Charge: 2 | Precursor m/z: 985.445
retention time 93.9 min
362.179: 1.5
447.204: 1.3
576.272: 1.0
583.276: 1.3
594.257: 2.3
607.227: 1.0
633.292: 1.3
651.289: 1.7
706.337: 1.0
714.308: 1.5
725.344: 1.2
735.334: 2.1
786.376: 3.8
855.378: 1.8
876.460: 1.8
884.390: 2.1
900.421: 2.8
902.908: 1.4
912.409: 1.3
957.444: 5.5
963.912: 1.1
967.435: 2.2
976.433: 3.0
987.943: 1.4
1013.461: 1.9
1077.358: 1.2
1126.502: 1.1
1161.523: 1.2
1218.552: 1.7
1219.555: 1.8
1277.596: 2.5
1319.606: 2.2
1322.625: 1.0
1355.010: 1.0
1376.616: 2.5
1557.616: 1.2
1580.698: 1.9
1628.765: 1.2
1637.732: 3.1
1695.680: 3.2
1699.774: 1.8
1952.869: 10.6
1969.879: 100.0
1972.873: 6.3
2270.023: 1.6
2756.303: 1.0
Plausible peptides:
1. FGGAGGFGTGGFGGGFGGSFSGK, 90%
PTMs: none
Chemical formula: C90H120N24O27
Intensity explained: 71%
Fragment matches: 786.376 -> y8+, 900.421 -> y10+, 957.444 -> y11+, 1161.523 -> y13+, 1218.552 -> y14+, 1319.606 -> y15+, 1376.616 -> y16+, 1580.698 -> y18+, 1637.732 -> y19+, 447.204 -> b6+, 594.257 -> b7+, 651.289 -> b8+, 1013.461 -> b12+, 902.908 -> y22-H2O++, 976.433 -> p-H2O++, 1969.879 -> p+, 1219.555 -> y14+ 13C

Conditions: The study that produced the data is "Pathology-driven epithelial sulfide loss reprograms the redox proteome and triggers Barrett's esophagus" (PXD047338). Origin (species): Homo sapiens. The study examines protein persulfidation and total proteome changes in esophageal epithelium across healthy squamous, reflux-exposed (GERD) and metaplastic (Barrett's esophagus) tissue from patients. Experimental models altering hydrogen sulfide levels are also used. The sample: material: esophageal biopsy. Proteins were subjected to digestion with trypsin. Tandem mass spectra were obtained on timsTOF Pro 2.